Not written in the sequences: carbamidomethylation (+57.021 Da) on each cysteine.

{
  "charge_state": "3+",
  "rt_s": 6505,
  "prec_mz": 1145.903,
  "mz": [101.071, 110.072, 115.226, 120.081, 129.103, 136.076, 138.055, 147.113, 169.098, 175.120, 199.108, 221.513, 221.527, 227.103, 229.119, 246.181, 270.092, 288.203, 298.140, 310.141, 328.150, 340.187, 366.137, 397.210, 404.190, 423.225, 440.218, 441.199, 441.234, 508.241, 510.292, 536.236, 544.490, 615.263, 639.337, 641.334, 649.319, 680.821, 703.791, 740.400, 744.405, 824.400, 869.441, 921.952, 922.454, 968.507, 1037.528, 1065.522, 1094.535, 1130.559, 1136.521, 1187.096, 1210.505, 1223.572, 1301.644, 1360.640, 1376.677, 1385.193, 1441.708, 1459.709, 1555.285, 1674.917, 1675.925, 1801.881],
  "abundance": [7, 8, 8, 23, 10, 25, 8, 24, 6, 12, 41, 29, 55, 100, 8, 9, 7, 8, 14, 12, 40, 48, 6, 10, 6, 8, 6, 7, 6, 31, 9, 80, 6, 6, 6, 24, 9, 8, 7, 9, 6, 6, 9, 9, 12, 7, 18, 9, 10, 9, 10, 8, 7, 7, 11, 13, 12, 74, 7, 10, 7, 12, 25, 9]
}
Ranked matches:
* EPTPELPAEVLMVEVENVVHEDFQVTEEVK (confidence 0.90)
Chemical formula: C152H239N35O53S; Theoretical neutral mass: 3434.6803 Da; Share of listed intensity explained: 62%; Source protein: Lon protease homolog, mitochondrial (LONP1, P36776); Position in protein: 261-290; Measured neutral mass: 3434.687 Da
Assigned peaks: 227.103 b2 | 536.236 b5-H2O | 1385.193 y24++ | 340.187 int PEL | 199.108 a2 | 328.150 b3 | 641.334 int PAEVLM | 147.113 y1 | 120.081 F immonium | 298.140 int PAE | 1360.640 y11 | 1376.677 y24-NH3++ | 310.141 b3-H2O | 129.103 y1-H2O | 1094.535 y9 | 1459.709 y12 | 397.210 int PAEV | 1130.559 y19++ | 510.292 int PAEVL | 246.181 y2 | 1801.881 y15 | 649.319 b6-H2O | 229.119 int EV | 680.821 y11++ | 110.072 H immonium | 1187.096 y20++ | 1223.572 y10 | 1441.708 y25++ | 101.071 Q immonium | 169.098 int PA | 441.234 int TPEL

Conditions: Sample species: Homo sapiens. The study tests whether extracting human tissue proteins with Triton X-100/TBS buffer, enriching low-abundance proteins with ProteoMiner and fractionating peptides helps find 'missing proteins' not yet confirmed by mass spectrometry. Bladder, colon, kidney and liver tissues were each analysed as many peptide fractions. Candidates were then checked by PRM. Recorded for this sample: material: kidney tissue; method: LC-MS/MS, Q Exactive HF. Tandem mass spectra were obtained by HCD.